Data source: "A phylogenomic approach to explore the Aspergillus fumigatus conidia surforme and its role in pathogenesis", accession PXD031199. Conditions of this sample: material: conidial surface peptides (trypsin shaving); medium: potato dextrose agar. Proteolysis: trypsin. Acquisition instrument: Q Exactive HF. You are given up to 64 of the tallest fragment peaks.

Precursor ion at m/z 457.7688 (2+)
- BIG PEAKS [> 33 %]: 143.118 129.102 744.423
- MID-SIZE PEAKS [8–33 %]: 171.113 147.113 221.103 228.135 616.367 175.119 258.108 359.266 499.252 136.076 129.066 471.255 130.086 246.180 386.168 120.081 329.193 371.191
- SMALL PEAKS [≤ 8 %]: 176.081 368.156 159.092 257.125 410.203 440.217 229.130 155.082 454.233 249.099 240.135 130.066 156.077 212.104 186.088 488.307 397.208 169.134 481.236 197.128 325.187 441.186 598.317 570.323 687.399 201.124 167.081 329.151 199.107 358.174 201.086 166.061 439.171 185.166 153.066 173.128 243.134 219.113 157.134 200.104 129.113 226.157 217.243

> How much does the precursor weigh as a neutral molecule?
It is 913.523 Da, since (m/z − 1.00728) × 2 gives that value.

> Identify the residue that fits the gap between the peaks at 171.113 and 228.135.
The step is 57.022; glycine (G) has residue mass 57.021 and matches it.

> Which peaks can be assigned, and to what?
internal GA (129.07) | y1-H2O (129.10) | y1-NH3 (130.09) | a2 (143.12) | y1 (147.11) | b2 (171.11) | internal GAG (186.09) | internal AGA (200.10) | internal AE (201.09) | b3 (228.14) | internal EL (243.13) | y2 (246.18) | internal GAGA (257.13) | internal GAE (258.11) | y3 (359.27) | internal GAEL (371.19) | y4 (488.31) | y6 (616.37) | y7 (687.40) | y8 (744.42)

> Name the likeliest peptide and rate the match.
1) AVGAGAELVK: very strong, 99%

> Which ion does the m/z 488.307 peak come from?
The identity of the m/z 488.307 peak is y4: the last 4 residues (ELVK), charge 1+.